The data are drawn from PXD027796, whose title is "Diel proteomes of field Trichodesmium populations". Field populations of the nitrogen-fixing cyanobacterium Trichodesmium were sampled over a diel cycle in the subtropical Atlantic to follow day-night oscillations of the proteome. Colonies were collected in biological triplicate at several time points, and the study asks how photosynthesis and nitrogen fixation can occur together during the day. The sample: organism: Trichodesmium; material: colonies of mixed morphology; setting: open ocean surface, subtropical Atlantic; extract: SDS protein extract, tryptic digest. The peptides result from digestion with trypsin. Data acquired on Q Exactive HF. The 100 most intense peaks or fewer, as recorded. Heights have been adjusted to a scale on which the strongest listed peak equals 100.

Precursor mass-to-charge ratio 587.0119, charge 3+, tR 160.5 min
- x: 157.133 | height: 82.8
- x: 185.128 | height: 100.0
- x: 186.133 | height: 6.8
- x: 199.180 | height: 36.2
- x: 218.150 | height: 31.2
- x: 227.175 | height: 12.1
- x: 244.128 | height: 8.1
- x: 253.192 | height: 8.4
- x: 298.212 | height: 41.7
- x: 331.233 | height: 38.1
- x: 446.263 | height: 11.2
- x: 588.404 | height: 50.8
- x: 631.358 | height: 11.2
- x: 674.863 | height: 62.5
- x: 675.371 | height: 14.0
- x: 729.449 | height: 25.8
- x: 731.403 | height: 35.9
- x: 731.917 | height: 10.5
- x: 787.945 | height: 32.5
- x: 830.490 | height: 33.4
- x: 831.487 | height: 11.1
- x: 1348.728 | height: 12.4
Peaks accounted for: 218.150 is y2 +AK, 331.233 is y3 +L, 446.263 is y4 +D, 729.449 is y7 +GLI, 830.490 is y8 +T, 631.358 is y12++, 1348.728 is y13 +S, 674.863 is y13++, 731.403 is y14++ +L, 787.945 is y15++ +L, 185.128 is b2 +LA, 298.212 is b3 +L, 157.133 is a2, 199.180 is int. LL-CO, 227.175 is int. LL, 244.128 is int. DK, 186.133 is b2 M+1, 675.371 is y13++ M+1, 831.487 is y8 M+1
Top candidate: LALLSTSDKTGLIDLAK [99%]
Modifications: none | Monoisotopic mass: 1758.0139 Da | Precursor mass error: +0.0 ppm | Measured neutral mass: 1758.014 Da | Order not fixed by the main ion series: L1-A2, T6-K9, G11-I13, A16-K17